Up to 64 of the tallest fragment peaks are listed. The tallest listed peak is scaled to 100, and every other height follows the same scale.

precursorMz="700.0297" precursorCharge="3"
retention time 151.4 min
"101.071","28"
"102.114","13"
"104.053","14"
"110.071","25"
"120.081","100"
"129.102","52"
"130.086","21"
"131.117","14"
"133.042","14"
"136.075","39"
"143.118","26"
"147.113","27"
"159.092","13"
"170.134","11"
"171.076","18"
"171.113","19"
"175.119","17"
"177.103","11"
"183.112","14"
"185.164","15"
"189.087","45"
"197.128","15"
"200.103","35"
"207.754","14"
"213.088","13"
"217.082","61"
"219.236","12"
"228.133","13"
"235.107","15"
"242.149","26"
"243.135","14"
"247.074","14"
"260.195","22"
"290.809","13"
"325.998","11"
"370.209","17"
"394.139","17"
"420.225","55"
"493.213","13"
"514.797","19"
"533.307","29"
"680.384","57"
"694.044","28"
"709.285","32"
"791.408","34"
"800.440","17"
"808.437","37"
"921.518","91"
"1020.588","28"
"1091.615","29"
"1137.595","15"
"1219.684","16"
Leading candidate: SEVDMFVAQAVLQFLC(cam)LK
ID confidence: 99%
Other possibilities: none found
Modified residues: carbamidomethylation on C16 | Formula: C95H152N22O27S2 | Monoisotopic mass: 2097.0639 Da | Mass error: +1.6 ppm | Bond coverage: 12 of 17 | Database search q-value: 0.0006 | Source protein: Golgi to ER traffic protein 4 homolog (Get4, Q9D1H7) | Measured neutral mass: 2097.067 Da
Peak identities: 101.071 = Q immonium, 104.053 = M immonium, 120.081 = F immonium, 129.102 = y1-H2O, 130.086 = y1-NH3, 133.042 = C(cam) immonium, 143.118 = int. VA-CO, 147.113 = y1, 171.113 = int. VA, 189.087 = a2, 200.103 = int. AQ, 217.082 = b2, 242.149 = int. LQ, 247.074 = int. DM, 260.195 = y2, 370.209 = int. VAQA, 394.139 = int. DMF, 420.225 = y3, 493.213 = int. VDMF, 533.307 = y4, 680.384 = y5, 709.285 = b6, 791.408 = y6-NH3, 808.437 = y6, 921.518 = y7, 1020.588 = y8, 1091.615 = y9, 1219.684 = y10

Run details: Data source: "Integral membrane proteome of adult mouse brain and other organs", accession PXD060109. Sample from Mus musculus. Conditions of this sample: genotype: wild type; material: bladder; extract: integral membrane fraction (carbonate-extracted); time: adult. Peptides were generated by digestion with trypsin.